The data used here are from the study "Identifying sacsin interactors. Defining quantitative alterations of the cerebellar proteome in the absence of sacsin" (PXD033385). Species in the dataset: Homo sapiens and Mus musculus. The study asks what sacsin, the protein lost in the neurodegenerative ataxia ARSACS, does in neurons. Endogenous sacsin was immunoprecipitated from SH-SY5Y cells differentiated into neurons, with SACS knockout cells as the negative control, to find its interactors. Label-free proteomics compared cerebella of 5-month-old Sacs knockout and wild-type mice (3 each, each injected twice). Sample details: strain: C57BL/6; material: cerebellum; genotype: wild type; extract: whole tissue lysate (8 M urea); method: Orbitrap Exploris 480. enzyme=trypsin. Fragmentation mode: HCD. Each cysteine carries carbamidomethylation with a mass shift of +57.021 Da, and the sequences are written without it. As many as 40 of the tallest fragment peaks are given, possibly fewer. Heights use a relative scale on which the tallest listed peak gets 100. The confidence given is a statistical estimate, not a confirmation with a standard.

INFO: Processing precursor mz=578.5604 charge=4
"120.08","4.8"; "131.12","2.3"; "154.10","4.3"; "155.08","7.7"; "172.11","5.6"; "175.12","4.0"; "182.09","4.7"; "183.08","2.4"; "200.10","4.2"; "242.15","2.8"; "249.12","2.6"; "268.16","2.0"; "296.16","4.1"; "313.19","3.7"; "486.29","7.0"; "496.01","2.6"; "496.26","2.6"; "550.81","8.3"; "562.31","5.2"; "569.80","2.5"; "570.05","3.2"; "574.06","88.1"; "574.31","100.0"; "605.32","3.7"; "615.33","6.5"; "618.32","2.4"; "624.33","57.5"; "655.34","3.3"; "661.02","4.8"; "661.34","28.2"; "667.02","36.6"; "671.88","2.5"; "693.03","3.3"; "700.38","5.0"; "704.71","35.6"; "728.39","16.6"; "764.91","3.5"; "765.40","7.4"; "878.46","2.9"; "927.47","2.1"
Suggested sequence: QALQGEREGLEETLRNLQAR
Confidence in the match: 0.99
Modified residues: none; Error: +3.7 ppm; Bonds covered: 13 of 19; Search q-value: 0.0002; Residues the ladder does not order: T13-A19
Peaks accounted for:
ion	m/z
y1	175.12
y8 2+	486.29
y9 2+	550.81
y10 2+	615.33
y11 2+	671.88
y12 2+	700.38
y13 2+	764.91
y14 3+	562.31
y15 3+	605.32
y16 3+	624.33
y17 3+	667.02
y18 3+	704.71
y19 3+	728.39
b2	200.10
b3	313.19
y16-NH3 2+	927.47
b2-H2O	182.09
b2-NH3	183.08
b3-NH3	296.16
b7-H2O	765.40
a2	172.11
prec-H2O 4+	574.06
prec-NH3 4+	574.31
internal LQ	242.15